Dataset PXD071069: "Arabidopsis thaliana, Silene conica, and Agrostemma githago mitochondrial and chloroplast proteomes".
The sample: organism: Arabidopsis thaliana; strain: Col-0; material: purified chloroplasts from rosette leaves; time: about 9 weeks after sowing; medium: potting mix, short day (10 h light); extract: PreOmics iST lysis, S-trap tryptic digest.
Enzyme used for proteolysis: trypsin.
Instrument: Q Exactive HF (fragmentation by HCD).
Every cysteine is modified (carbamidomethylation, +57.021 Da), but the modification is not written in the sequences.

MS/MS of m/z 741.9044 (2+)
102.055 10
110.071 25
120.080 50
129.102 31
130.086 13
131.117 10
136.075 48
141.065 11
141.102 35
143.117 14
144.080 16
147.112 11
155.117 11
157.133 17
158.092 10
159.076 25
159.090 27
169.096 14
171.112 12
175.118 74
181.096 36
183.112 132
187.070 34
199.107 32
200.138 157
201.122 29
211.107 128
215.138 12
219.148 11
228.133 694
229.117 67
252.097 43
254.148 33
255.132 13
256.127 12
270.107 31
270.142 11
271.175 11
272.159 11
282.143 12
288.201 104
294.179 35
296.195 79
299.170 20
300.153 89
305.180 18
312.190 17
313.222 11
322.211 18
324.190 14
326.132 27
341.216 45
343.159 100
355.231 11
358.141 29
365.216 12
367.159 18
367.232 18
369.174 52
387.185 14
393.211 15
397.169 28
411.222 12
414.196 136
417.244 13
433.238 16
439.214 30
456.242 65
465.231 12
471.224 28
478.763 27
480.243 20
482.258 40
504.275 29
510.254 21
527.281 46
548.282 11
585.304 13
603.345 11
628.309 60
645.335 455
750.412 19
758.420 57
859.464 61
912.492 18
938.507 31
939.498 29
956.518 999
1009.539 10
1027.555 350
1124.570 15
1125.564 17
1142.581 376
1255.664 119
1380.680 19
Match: LNIDAPTIPMELR (confidence 99%)
Precursor error: +2.1 ppm
Share of listed intensity explained: 81%
Bonds covered: 11 of 12
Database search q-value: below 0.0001
Order not shown by the fragments: L1-N2
Identified fragments: 102.055: Imm-E | 141.102: internal-AP-CO | 158.092: y1-NH3 | 159.076: internal-DA-CO | 169.096: internal-AP | 171.112: internal-PT-CO | 175.118: y1 | 181.096: internal-PT-H2O | 187.070: internal-DA | 199.107: internal-PT | 200.138: a2 | 201.122: internal-ID-CO | 211.107: b2-NH3 | 215.138: internal-TI | 228.133: b2 | 229.117: internal-ID | 270.142: internal-APT | 271.175: y2-NH3 | 288.201: y2 | 294.179: internal-PTI-H2O | 300.153: internal-IDA | 312.190: internal-PTI | 313.222: a3 | 324.190: b3-NH3 | 341.216: b3 | 343.159: internal-NID | 358.141: internal-PME | 414.196: internal-NIDA | 417.244: y3 | 439.214: b4-NH3 | 456.242: b4 | 471.224: internal-IPME | 478.763: y8 2+ | 510.254: b5-NH3 | 527.281: b5 | 548.282: y4 | 628.309: y5-NH3 | 645.335: y5 | 758.420: y6 | 859.464: y7 | 938.507: y8-H2O | 939.498: y8-NH3 | 956.518: y8 | 1009.539: y9-H2O | 1027.555: y9 | 1124.570: y10-H2O | 1125.564: y10-NH3 | 1142.581: y10 | 1255.664: y11